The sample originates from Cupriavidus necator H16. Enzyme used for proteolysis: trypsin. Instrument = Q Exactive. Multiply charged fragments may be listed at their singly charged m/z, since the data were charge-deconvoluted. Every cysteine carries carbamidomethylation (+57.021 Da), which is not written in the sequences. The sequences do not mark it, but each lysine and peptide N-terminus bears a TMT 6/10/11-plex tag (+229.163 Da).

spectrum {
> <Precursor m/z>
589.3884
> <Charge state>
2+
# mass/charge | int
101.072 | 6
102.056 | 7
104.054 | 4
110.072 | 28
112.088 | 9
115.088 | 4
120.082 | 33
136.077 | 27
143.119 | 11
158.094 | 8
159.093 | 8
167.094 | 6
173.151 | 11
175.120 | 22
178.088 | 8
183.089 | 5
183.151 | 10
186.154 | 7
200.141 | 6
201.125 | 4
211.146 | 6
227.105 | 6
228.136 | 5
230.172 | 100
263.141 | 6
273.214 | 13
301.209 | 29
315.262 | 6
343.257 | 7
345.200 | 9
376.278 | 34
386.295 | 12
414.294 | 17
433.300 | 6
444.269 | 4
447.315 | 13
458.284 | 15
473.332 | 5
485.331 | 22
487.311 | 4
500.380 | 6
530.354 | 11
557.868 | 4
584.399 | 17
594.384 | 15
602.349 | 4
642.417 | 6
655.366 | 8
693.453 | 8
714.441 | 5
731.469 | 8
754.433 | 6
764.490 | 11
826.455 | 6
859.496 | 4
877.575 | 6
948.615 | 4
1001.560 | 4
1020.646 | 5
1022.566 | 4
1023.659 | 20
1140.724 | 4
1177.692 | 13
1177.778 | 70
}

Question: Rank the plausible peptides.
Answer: AIAVFAK - high

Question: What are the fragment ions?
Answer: 120.082 imm. F; 230.172 cleaved tag; 273.214 a1; 301.209 b1; 376.278 y1; 386.295 a2; 414.294 b2; 447.315 y2; 485.331 b3; 584.399 b4; 594.384 y3; 693.453 y4; 731.469 b5; 764.490 y5; 877.575 y6; 1177.778 parent

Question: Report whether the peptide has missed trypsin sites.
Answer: No site was missed.

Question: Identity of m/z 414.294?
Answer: The peak at m/z 414.294 comes from b2, that is, the first 2 residues (AI), charge 1+.